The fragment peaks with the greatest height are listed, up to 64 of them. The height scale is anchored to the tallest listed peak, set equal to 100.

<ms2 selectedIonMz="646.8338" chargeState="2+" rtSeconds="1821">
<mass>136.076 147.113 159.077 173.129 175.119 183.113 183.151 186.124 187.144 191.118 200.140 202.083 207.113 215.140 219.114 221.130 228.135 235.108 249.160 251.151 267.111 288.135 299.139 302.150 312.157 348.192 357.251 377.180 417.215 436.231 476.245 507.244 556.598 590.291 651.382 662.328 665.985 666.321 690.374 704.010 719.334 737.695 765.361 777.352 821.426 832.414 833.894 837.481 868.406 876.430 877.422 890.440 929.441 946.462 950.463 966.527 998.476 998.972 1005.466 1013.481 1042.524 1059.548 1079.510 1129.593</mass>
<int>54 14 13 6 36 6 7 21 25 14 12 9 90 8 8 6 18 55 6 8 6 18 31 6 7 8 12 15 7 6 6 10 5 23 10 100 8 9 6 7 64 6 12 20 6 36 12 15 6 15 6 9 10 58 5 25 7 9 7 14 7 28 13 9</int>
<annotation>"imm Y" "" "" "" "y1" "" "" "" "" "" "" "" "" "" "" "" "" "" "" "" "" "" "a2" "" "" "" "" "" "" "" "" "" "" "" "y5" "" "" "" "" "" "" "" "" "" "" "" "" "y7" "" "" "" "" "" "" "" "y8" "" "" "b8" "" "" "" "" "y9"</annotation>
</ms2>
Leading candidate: YYESVSIYIR
Confidence in the match: confident
Precursor mass error: +6.3 ppm
Explained intensity: 17%
Bonds covered: 6 of 9
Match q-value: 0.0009
Measured neutral mass: 1291.653 Da
Order taken from the database: S4-V5, S6-Y8

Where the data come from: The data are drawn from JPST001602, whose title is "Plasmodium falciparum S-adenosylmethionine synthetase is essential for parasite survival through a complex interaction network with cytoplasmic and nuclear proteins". Digestion enzyme: trypsin. Fragmentation = HCD.